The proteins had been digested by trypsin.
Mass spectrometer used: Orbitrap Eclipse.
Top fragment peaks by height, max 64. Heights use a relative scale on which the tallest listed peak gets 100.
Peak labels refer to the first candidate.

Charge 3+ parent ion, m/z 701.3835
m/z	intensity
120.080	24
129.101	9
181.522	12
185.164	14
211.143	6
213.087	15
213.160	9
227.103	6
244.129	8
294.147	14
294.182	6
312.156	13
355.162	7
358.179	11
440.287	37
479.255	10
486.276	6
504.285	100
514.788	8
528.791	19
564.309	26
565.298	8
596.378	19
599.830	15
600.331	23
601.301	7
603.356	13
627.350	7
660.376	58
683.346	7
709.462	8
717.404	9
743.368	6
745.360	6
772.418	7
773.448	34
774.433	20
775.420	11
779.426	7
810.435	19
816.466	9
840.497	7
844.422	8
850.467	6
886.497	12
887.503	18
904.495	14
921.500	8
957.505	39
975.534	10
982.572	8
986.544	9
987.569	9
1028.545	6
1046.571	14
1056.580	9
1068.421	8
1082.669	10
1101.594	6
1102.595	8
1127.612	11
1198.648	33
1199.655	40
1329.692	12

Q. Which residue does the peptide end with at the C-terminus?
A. Lysine, symbol K.

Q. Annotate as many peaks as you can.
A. 294.15 is y2, 504.29 is y4, 603.36 is y5, 660.38 is y6, 773.45 is y7, 904.50 is y8, 975.53 is y9, 1046.57 is y10, 775.42 is y14²⁺, 213.16 is b2, 810.44 is b7, 957.51 is b8, 479.26 is b8²⁺, 1056.58 is b9, 528.79 is b9²⁺, 1127.61 is b10, 564.31 is b10²⁺, 1198.65 is b11, 599.83 is b11²⁺, 1329.69 is b12, 129.10 is y1-H2O, 440.29 is y4-CH4SO, 486.28 is y4-H2O, 244.13 is y4-NH3²⁺, 596.38 is y6-CH4SO, 709.46 is y7-CH4SO, 840.50 is y8-CH4SO, 982.57 is y10-CH4SO, 185.16 is a2, 211.14 is int. PL, 227.10 is int. PE, 355.16 is int. PEQ, 358.18 is int. PLM(ox), 601.30 is int. PEQFV, 120.08 is F immonium, 1199.66 is b11+i

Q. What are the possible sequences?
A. LVDKPEQFVAAMLGVPLM(ox)K
Assignment confidence: 99%

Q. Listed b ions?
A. b2, b7, b8, b9, b10, b11 and b12.

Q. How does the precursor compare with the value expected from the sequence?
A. The error is -1.4 ppm, given a calculated m/z of 701.3845.

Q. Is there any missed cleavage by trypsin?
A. No missed cleavages.